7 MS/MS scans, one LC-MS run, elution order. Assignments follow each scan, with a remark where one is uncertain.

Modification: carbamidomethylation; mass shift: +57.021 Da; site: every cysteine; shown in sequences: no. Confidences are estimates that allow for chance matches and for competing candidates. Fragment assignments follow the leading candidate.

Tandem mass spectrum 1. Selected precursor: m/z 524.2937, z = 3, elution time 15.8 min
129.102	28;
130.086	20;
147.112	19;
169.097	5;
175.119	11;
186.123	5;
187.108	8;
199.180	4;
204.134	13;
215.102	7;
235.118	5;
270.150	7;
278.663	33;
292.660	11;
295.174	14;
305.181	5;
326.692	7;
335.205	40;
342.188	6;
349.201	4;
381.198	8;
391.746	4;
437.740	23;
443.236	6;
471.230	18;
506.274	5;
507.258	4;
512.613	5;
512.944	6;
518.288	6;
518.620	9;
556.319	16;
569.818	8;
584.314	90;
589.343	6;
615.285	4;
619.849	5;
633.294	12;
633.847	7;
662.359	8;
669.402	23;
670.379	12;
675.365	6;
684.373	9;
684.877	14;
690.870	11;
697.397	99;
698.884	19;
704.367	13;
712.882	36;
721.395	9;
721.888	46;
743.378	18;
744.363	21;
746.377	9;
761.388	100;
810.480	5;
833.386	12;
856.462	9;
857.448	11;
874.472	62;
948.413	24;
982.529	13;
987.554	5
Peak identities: y1-H2O at 129.10; y1-NH3 at 130.09; y1 at 147.11; y2-H2O at 186.12; y2-NH3 at 187.11; y2 at 204.13; b5^2+ at 292.66; y5^2+ at 295.17; y3 at 305.18; b3 at 342.19; b6^2+ at 349.20; y7^2+ at 381.20; y8^2+ at 437.74; a4 at 443.24; b4 at 471.23; prec-H2O^3+ at 518.29; prec-NH3^3+ at 518.62; a5 at 556.32; b10^2+ at 569.82; b5 at 584.31; y5 at 589.34; b11^2+ at 633.85; a6 at 669.40; b12-H2O^2+ at 675.37; b12^2+ at 684.37; y12-NH3^2+ at 684.88; b6 at 697.40; y6 at 704.37; b13^2+ at 712.88; y7-H2O at 743.38; y7-NH3 at 744.36; y7 at 761.39; b7 at 810.48; y8-H2O at 856.46; y8-NH3 at 857.45; y8 at 874.47; b9 at 982.53; y9 at 987.55
What it could be: {"GQRELIIGDRQTGK": "near certain"}

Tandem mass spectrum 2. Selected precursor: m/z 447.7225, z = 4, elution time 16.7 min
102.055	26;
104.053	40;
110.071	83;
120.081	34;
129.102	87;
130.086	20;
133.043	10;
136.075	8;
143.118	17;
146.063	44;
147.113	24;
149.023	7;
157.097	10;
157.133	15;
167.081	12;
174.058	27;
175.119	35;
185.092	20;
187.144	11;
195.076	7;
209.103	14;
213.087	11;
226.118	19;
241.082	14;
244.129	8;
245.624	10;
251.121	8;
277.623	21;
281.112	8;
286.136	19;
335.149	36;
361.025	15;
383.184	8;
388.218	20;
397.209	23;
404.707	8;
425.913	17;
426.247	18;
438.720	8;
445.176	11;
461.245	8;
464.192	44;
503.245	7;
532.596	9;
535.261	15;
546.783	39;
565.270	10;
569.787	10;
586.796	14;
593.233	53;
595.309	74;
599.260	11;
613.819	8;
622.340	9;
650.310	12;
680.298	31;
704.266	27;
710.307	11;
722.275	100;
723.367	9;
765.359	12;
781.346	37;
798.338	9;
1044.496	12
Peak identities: imm M at 104.05; imm H at 110.07; imm F at 120.08; y1-H2O at 129.10; y1-NH3 at 130.09; imm C(cam) at 133.04; y1 at 147.11; y2-NH3 at 244.13; y10^3+ at 397.21; b4-NH3 at 445.18; b5-CH4SO at 535.26; y9^2+ at 546.78; y10-NH3^2+ at 586.80; y10^2+ at 595.31; b5 at 599.26
What it could be: {"KM[Oxidation]DAHPPRLFACSNK": "toss-up"}

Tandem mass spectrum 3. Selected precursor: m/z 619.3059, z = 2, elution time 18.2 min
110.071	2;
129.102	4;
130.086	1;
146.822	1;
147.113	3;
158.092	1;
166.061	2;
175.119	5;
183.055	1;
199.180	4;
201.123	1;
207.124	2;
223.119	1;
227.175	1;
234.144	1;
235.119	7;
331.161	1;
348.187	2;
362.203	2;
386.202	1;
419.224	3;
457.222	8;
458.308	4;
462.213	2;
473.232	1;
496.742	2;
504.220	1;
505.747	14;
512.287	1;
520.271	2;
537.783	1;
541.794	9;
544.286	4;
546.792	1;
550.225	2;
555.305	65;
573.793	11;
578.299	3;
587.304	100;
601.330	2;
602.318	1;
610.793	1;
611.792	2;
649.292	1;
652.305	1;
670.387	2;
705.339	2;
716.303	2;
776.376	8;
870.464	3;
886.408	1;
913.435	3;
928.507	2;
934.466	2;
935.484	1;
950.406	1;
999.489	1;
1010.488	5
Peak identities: y1-NH3 at 158.09; y1 at 175.12; y4 at 458.31; b4 at 504.22; prec-CH4SO^2+ at 587.30; prec-NH3^2+ at 610.79; y6-CH4SO at 670.39; b6-CH4SO at 716.30; y8-CH4SO at 870.46; b8-CH4SO at 886.41; y8 at 934.47; b8 at 950.41; b9-CH4SO at 999.49
What it could be: {"M[Oxidation]RAEM[Oxidation]ELGLR": "very likely"}

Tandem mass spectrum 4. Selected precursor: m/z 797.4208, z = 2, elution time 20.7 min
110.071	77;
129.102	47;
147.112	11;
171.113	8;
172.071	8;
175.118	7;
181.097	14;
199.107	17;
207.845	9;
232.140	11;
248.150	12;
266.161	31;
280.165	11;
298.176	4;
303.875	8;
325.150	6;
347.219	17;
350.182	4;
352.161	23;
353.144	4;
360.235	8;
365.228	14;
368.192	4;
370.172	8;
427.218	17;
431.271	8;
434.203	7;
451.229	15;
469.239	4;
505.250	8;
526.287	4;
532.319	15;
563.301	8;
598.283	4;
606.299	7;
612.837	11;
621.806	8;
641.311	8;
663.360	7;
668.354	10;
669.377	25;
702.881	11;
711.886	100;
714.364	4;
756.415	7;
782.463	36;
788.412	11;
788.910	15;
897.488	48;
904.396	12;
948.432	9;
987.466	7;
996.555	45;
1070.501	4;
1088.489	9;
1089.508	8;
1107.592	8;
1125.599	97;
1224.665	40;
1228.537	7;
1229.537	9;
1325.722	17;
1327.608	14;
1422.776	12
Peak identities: imm H at 110.07; int PT-CO at 171.11; b2 at 172.07; y1 at 175.12; int PT-H2O at 181.10; int PT at 199.11; y2 at 232.14; int PTV-H2O at 280.17; int PTV at 298.18; b4-H2O at 352.16; b4-NH3 at 353.14; y3 at 360.24; b4 at 370.17; int PTVE at 427.22; y4 at 431.27; b5-H2O at 451.23; b5 at 469.24; int PTVEV at 526.29; y5 at 532.32; y10^2+ at 563.30; b6 at 598.28; y11^2+ at 612.84; int PTVEVD at 641.31; y12^2+ at 663.36; y6 at 669.38; y13-H2O^2+ at 702.88; y13^2+ at 711.89; y7 at 782.46; prec-H2O^2+ at 788.41; prec-NH3^2+ at 788.91; y8 at 897.49; y9 at 996.56; y10-H2O at 1107.59; y10 at 1125.60; y11 at 1224.67; y12 at 1325.72; y13 at 1422.78
What it could be: {"GNPTVEVDLHTAKGR": "near certain"}

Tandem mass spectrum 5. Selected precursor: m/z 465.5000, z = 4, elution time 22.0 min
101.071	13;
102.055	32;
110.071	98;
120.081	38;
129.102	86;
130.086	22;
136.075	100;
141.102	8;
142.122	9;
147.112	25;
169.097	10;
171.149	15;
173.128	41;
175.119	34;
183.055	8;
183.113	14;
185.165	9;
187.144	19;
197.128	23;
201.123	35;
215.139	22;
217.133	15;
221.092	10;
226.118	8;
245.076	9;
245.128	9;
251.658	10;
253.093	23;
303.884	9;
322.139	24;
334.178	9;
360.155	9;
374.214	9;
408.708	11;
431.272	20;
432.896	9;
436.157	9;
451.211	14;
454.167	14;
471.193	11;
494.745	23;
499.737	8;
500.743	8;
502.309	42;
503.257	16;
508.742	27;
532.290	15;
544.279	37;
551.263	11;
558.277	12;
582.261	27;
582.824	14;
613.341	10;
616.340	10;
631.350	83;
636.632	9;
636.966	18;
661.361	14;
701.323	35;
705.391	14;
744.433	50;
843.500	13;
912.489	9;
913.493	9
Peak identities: imm Q at 101.07; imm E at 102.06; imm H at 110.07; y1-H2O at 129.10; y1-NH3 at 130.09; imm Y at 136.08; y1 at 147.11; int IT-CO at 187.14; int IT-H2O at 197.13; int IT at 215.14; int GY at 221.09; y4^2+ at 251.66; b2 at 253.09; int TGY at 322.14; y3 at 431.27; b5-H2O at 436.16; b5 at 454.17; b10-H2O^2+ at 499.74; y4 at 502.31; b10^2+ at 508.74; b11^2+ at 558.28; b6 at 582.26; y10^2+ at 582.82; y5-H2O at 613.34; y5 at 631.35; y6 at 744.43; y7 at 843.50
What it could be: {"HDGGSKITGYVIEAQRK": "near certain"}

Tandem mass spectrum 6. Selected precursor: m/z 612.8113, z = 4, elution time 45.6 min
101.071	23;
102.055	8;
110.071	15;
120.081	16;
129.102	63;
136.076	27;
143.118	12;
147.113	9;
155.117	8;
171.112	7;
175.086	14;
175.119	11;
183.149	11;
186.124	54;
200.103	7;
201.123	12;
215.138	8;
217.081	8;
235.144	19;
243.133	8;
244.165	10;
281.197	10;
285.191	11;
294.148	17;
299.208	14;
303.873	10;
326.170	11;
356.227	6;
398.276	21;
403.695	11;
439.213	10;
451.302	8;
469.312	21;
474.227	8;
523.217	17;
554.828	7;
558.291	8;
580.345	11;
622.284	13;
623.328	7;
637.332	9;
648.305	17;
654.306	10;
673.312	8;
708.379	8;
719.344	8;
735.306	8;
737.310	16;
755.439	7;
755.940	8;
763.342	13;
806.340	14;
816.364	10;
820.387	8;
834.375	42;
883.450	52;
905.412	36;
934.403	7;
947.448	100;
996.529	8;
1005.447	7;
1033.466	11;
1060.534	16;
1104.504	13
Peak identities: imm Q at 101.07; imm H at 110.07; imm F at 120.08; y1-H2O at 129.10; imm Y at 136.08; int AV-CO at 143.12; y1 at 147.11; int AV at 171.11; int GK at 186.12; int AQ at 200.10; int TD at 217.08; a2 at 235.14; int VGK at 285.19; y2 at 294.15; int GKI at 299.21; int PLD at 326.17; int AVGK at 356.23; int VGKI at 398.28; y8^2+ at 474.23; y4 at 523.22; y5-CH4SO at 558.29; y5 at 622.28; y11^2+ at 623.33; b5 at 648.31; int PLDVND at 654.31; y6-CH4SO at 673.31; y13^2+ at 708.38; y6 at 737.31; b6 at 763.34; b7-H2O at 816.36; b7 at 834.38; y8-CH4SO at 883.45; b8 at 905.41; y8 at 947.45; y9-CH4SO at 996.53; b9 at 1033.47; y9 at 1060.53; b10 at 1104.50
What it could be: {"VYFHTDAAQAVGKIPLDVNDM[Oxidation]K": "near certain"}

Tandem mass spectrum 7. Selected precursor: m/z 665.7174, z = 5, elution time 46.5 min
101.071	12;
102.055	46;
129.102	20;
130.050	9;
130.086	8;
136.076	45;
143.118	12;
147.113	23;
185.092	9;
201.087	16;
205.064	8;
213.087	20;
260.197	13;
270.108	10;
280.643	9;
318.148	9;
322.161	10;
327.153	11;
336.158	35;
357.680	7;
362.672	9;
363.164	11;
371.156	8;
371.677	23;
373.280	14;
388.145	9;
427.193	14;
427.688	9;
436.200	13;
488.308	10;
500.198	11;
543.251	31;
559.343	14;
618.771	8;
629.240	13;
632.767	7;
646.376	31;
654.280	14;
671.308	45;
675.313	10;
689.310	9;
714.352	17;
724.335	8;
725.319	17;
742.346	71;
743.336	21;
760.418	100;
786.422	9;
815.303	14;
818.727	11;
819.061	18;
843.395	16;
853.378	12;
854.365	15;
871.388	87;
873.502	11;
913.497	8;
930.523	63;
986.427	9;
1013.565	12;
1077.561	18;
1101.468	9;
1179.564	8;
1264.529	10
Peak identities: a1 at 101.07; imm E at 102.06; y1-H2O at 129.10; y1-NH3 at 130.09; imm Y at 136.08; y1 at 147.11; int PD-CO at 185.09; int AE at 201.09; int M[Oxidation]G at 205.06; int PD at 213.09; y2 at 260.20; int PDG at 270.11; int LM[Oxidation]G at 318.15; b5-H2O^2+ at 327.15; b5^2+ at 336.16; b6-H2O^2+ at 362.67; b6-NH3^2+ at 363.16; int PDGT at 371.16; b6^2+ at 371.68; y3 at 373.28; int NSAD at 388.15; b7-H2O^2+ at 427.19; b7-NH3^2+ at 427.69; b7^2+ at 436.20; y4 at 488.31; int PDGTE at 500.20; b4 at 543.25; y5 at 559.34; int PDGTEE at 629.24; y6 at 646.38; b5-NH3 at 654.28; b5 at 671.31; a6 at 714.35; b6-H2O at 724.34; b6-NH3 at 725.32; b6 at 742.35; y7 at 760.42; y23^3+ at 818.73; y23^3+ isotope at 819.06; a7 at 843.40; b7-H2O at 853.38; b7-NH3 at 854.37; b7 at 871.39; y8 at 873.50; y9-NH3 at 913.50; y9 at 930.52; b18^2+ at 986.43; y10-CH4SO at 1013.57; y10 at 1077.56
What it could be: {"QREEQAEPDGTEEADKSAYLM[Oxidation]GLNSADLLK": "near certain"}

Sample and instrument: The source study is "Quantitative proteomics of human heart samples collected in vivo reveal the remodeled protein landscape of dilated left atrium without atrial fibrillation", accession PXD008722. Organism(s): Homo sapiens. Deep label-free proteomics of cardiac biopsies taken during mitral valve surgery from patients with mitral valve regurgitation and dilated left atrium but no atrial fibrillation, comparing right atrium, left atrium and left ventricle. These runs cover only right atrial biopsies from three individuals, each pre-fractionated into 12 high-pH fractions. Conditions of this sample: material: right atrium biopsy; clinical group: mitral valve regurgitation; fraction: 3. The digest was prepared with trypsin. Acquisition: HCD on Q Exactive.